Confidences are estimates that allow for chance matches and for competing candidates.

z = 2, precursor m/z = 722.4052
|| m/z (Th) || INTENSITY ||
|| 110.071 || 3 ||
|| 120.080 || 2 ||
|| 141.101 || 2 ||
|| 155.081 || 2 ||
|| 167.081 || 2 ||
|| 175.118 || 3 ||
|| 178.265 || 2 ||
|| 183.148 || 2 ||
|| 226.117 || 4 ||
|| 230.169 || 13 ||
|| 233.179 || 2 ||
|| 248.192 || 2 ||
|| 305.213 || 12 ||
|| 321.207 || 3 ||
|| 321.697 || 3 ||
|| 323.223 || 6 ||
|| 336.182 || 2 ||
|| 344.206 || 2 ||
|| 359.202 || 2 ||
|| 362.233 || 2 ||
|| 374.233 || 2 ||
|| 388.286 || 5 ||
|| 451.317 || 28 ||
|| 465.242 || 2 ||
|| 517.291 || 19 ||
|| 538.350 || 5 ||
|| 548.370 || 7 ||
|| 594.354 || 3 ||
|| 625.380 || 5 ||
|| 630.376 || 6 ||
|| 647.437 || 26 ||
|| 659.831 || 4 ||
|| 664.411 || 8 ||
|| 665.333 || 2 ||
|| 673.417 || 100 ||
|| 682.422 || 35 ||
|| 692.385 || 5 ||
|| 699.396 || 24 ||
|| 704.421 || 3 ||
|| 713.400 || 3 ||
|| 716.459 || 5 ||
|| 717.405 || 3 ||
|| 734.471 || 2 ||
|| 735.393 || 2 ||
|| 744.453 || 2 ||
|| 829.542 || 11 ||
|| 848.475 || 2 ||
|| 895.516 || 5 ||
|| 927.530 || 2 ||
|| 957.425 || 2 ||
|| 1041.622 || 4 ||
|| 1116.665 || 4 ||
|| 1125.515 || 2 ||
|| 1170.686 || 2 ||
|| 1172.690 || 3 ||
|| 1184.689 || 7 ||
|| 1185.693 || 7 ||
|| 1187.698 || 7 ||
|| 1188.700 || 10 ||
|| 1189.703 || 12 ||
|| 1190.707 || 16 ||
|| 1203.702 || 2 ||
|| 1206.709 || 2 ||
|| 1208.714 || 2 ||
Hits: no reliable match
Measured neutral mass: 1442.796 Da

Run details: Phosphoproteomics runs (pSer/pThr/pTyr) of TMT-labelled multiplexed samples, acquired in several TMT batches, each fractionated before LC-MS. Conditions of this sample: fraction: 7. Peptides were produced with trypsin as the protease. Peptide fragmentation: HCD.